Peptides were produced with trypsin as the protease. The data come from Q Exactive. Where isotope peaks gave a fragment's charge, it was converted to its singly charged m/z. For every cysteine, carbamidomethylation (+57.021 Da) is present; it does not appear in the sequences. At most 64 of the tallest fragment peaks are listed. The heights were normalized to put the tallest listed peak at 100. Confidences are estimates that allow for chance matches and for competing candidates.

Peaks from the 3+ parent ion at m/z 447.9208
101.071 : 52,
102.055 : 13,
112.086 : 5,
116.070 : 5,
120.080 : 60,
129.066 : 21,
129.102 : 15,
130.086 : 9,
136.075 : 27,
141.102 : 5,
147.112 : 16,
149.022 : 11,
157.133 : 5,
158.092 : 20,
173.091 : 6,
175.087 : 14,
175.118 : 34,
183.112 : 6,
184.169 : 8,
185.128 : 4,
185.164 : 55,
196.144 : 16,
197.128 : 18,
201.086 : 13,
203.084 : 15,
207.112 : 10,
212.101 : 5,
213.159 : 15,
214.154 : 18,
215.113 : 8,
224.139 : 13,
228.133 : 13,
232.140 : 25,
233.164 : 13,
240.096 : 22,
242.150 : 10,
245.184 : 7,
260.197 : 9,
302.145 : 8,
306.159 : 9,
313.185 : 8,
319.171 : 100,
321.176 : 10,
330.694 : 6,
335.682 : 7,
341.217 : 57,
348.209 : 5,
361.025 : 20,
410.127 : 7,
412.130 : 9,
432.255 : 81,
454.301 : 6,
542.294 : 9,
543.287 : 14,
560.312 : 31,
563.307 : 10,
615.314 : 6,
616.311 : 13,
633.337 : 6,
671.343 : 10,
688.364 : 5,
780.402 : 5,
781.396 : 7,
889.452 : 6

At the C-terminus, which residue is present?
R, arginine.

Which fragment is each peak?
y1 (175.118) | y2 (232.140) | y3 (319.171) | y4 (432.255) | y5 (560.312) | y6 (688.364) | b2 (213.159) | b3 (341.217) | b4 (454.301) | y1-NH3 (158.092) | y2-NH3 (215.113) | y3-NH3 (302.145) | y5-NH3 (543.287) | y6-NH3 (671.343) | y6-H2O(2+) (335.682) | a2 (185.164) | LA-CO internal (157.133) | AE-CO internal (173.091) | LA internal (185.128) | AE internal (201.086) | QL-CO internal (214.154) | VQ internal (228.133) | QL internal (242.150) | QLA internal (313.185) | immonium Q (101.071) | immonium E (102.055) | immonium R-NH3 (112.086)

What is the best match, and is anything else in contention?
LVQLAEQQLSGR
Conf.: near certain, 99%
Close rivals: none found

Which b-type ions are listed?
b2, b3 and b4.